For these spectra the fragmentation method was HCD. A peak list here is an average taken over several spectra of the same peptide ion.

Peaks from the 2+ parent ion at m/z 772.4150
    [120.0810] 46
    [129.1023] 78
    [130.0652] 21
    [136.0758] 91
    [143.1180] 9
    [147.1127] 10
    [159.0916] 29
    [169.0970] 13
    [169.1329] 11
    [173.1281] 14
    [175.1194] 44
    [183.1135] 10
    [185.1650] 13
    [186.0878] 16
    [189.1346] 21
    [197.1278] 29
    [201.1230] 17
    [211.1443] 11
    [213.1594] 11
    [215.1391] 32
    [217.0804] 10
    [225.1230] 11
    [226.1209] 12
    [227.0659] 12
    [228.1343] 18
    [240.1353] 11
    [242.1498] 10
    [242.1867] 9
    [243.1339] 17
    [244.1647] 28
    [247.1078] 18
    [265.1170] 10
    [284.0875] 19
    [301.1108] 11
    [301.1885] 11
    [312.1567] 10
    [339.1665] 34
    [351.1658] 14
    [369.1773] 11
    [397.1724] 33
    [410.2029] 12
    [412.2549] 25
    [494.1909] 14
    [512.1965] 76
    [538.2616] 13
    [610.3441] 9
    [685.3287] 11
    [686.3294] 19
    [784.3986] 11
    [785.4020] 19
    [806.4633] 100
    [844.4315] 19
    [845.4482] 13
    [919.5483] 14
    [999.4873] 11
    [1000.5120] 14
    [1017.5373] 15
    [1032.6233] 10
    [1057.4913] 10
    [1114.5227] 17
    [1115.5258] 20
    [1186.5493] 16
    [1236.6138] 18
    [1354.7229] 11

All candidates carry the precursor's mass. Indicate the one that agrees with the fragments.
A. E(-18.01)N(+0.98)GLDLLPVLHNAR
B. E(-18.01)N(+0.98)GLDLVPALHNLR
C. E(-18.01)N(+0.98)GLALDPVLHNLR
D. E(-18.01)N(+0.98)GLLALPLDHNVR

Selected: A, E(-18.01)N(+0.98)GLDLLPVLHNAR. Matched b and y ions: 9 for A, 7 for B, 4 for C and 4 for D.

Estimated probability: 99%
Identified fragments: 175.1194 y1; 610.3441 y5; 806.4633 y7; 919.5483 y8; 1032.6233 y9; 227.0659 b2; 284.0875 b3; 397.1724 b4; 512.1965 b5; 494.1909 b5-H2O; 369.1773 a4